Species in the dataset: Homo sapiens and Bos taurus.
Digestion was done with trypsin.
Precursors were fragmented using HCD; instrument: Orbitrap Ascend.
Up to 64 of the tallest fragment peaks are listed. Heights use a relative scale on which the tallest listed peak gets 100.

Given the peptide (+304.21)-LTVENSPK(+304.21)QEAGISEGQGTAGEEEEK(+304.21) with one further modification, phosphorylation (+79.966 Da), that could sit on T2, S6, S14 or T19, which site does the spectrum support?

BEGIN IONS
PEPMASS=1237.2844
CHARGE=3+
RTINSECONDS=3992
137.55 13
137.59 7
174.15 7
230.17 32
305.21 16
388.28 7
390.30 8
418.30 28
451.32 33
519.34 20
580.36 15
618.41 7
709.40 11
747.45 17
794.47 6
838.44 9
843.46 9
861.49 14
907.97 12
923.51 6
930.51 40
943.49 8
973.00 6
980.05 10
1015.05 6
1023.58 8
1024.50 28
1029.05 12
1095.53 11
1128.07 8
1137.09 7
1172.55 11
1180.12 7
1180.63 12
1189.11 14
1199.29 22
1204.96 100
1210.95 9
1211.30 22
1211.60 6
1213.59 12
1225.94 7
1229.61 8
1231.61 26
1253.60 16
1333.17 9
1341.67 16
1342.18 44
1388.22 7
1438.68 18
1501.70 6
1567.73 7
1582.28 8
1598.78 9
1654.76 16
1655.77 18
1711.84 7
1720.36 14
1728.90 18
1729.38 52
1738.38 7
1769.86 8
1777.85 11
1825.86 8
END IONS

The modification is located at S6, i.e. (+304.21)-LTVENS(+79.97)PK(+304.21)QEAGISEGQGTAGEEEEK(+304.21). Supporting ion data: b2 at 519.34, b4 at 747.45 and b5 at 861.49. Fit: S6, not T2. Modification at S6 explains b10^2 at 907.97, y20^2 at 1341.67 and y13 at 1654.76; modification at S14 does not. y9 at 1253.60, y11 at 1438.68 and y13 at 1654.76 can be explained by S6 but not by T19.

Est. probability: 0.99
Annotated peaks:
* 305.21 = intact tag
* 390.30 = a1
* 418.30 = b1
* 451.32 = y1
* 519.34 = b2
* 580.36 = y2
* 618.41 = b3
* 709.40 = y3
* 747.45 = b4
* 794.47 = b9-H3PO4^2
* 838.44 = y4
* 843.46 = b9^2
* 861.49 = b5
* 907.97 = b10^2
* 930.51 = b6-H3PO4
* 943.49 = b11^2
* 1024.50 = y6
* 1095.53 = y7
* 1128.07 = b15-NH3^2
* 1180.12 = b17-H3PO4^2
* 1231.61 = parent-NH3^3
* 1253.60 = y9
* 1333.17 = y20-NH3^2
* 1341.67 = y20^2
* 1342.18 = y20^2 iso1
* 1438.68 = y11
* 1567.73 = y12
* 1654.76 = y13
* 1655.77 = y13 iso1